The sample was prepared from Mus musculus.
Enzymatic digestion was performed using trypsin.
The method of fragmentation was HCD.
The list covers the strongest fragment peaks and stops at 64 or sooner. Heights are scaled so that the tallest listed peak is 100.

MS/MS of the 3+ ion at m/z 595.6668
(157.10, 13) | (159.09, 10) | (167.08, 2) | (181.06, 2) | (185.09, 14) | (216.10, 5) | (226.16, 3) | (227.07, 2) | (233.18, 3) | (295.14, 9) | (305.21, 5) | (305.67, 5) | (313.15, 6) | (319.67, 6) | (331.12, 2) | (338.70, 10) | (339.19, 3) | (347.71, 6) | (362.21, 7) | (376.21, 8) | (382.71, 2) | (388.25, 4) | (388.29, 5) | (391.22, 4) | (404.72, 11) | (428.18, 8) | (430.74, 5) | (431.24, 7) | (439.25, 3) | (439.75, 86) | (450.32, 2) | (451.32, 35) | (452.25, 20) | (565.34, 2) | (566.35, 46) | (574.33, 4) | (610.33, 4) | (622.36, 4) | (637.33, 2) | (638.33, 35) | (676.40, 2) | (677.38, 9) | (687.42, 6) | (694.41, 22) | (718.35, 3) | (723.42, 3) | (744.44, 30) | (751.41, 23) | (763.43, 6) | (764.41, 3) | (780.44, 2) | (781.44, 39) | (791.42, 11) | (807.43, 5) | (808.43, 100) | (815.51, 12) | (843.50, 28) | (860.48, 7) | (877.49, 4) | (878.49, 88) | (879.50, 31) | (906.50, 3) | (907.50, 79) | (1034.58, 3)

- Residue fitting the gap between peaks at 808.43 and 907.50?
  Measured gap 99.07 versus residue mass 99.07: a match to valine (V).

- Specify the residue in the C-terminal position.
  Lysine (K)

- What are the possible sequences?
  {"(tmtpro)-M(ox)WLGVPSQDK(tmtpro)": 0.99}

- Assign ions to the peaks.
  int(GV) (157.10); immonium W (159.09); int(PS-H2O) (167.08); int(PS) (185.09); int(SQ) (216.10); y1 2+ (226.16); int(PSQ-H2O) (295.14); intact tag (305.21); int(PSQ) (313.15); int(SQD) (331.12); y3-H2O 2+ (338.70); y3-NH3 2+ (339.19); y3 2+ (347.71); y4-NH3 2+ (382.71); y4 2+ (391.22); int(PSQD) (428.18); y5-H2O 2+ (430.74); y5-NH3 2+ (431.24); y5 2+ (439.75); y1 (451.32); b1 (452.25); y2 (566.35); y8 2+ (574.33); a2 (610.33); b2 (638.33); y3-H2O (676.40); y3-NH3 (677.38); b3-CH4SO (687.42); y3 (694.41); a3 (723.42); b4-CH4SO (744.44); b3 (751.41); y4-H2O (763.43); y4-NH3 (764.41); a4 (780.44); y4 (781.44); b4 (808.43); b5-CH4SO (843.50); y5-H2O (860.48); y5 (878.49); a5 (879.50); b5 (907.50); y7 (1034.58)

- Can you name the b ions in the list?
  b1, b2, b3, b4 and b5.